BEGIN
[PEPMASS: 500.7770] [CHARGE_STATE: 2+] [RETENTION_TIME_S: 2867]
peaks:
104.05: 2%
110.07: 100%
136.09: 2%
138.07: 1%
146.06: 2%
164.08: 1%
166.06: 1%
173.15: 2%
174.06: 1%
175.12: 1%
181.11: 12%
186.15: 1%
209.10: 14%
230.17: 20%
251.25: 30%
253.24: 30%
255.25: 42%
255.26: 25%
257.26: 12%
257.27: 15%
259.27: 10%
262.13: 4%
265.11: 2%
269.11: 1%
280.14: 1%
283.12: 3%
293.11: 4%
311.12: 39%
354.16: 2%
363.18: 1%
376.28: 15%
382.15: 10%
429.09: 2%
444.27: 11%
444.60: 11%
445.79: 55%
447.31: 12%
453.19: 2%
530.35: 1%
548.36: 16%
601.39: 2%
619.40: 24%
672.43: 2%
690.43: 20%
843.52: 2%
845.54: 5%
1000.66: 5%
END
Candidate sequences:
* (ac)-MHAATAK(tmt) | 99%
PTMs: acetylation on the N-terminus and a TMT 6/10/11-plex tag on K7
Molecular formula: C40[13C]4H74N11[15N]O12S
Precursor mass error: +2.0 ppm
Neutral mass: 999.539 Da
Residues the ladder does not order: none
Fragment assignments: [(104.05, "immonium M"), (110.07, "immonium H"), (146.06, "a1"), (174.06, "b1"), (181.11, "int HA-CO"), (209.10, "int HA"), (230.17, "intact tag"), (280.14, "int HAA"), (283.12, "a2"), (293.11, "b2-H2O"), (311.12, "b2"), (354.16, "a3"), (376.28, "y1"), (382.15, "b3"), (447.31, "y2"), (453.19, "b4"), (530.35, "y3-H2O"), (548.36, "y3"), (601.39, "y4-H2O"), (619.40, "y4"), (672.43, "y5-H2O"), (690.43, "y5")]

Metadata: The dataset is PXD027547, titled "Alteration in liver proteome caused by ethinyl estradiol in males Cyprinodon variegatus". The sample was prepared from Cyprinodon variegatus. Sample details: run type: fraction series; material: liver; sex: male; TMT mix: 5 ethinyl estradiol 100 ng/L pools and 5 solvent control (DMSO) pools; time: 7 days exposure. The digest was prepared with trypsin. Instrument of acquisition: LTQ Orbitrap Elite.